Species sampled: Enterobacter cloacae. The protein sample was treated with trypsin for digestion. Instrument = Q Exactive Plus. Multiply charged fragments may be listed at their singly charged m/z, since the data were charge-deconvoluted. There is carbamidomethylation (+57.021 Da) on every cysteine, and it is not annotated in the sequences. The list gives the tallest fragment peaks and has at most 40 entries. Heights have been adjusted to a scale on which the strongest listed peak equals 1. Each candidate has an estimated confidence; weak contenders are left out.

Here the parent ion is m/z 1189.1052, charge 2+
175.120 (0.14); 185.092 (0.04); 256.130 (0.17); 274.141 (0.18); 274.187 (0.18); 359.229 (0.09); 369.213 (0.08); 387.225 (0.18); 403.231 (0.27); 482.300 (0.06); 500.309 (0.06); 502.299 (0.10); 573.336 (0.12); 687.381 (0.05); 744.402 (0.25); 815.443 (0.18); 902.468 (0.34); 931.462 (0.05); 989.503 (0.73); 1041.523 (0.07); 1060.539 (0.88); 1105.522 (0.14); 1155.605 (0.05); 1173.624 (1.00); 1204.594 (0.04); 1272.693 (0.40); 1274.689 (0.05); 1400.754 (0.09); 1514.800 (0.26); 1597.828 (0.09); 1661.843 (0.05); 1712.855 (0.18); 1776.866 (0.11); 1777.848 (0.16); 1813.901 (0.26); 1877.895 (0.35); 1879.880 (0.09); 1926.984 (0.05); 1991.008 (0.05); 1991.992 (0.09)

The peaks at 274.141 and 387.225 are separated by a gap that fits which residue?
The two peaks differ by 113.084; this matches leucine or isoleucine (L/I), residue mass 113.084.

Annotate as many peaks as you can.
175.12 y1 +R | 274.19 y2 +V | 403.23 y3 +E | 502.30 y4 +V | 573.34 y5 +A | 687.38 y6 +N | 744.40 y7 +G | 815.44 y8 +A | 902.47 y9 +S | 989.50 y10 +S | 1060.54 y11 +A | 1173.62 y12 +L | 1272.69 y13 +V | 1400.75 y14 +Q | 1514.80 y15 +N | 1661.84 y16 +M[+15.9949] | 1776.87 y17 +D | 1877.90 y18 +T | 1991.01 y19 +L | 274.14 b3 +TTA | 387.23 b4 +L | 500.31 b5 +L | 1105.52 b10 | 1204.59 b11 +V | 1155.61 y12-H2O | 1597.83 y16-CH4SO | 1712.86 y17-CH4SO | 1813.90 y18-CH4SO | 1926.98 y19-CH4SO | 185.09 b2-H2O | 256.13 b3-H2O | 369.21 b4-H2O | 482.30 b5-H2O | 1041.52 b10-CH4SO | 359.23 a4

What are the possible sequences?
1. TTALLTDM[+15.9949]NQVLASSAGNAVEVR | 99%

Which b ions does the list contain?
b3, b4, b5, b10 and b11.

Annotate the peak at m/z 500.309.
Identity of m/z 500.309: b5 - the first 5 residues (TTALL), charge 1+.

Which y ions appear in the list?
y1, y2, y3, y4, y5, y6, y7, y8, y9, y10, y11, y12, y13, y14, y15, y16, y17, y18 and y19.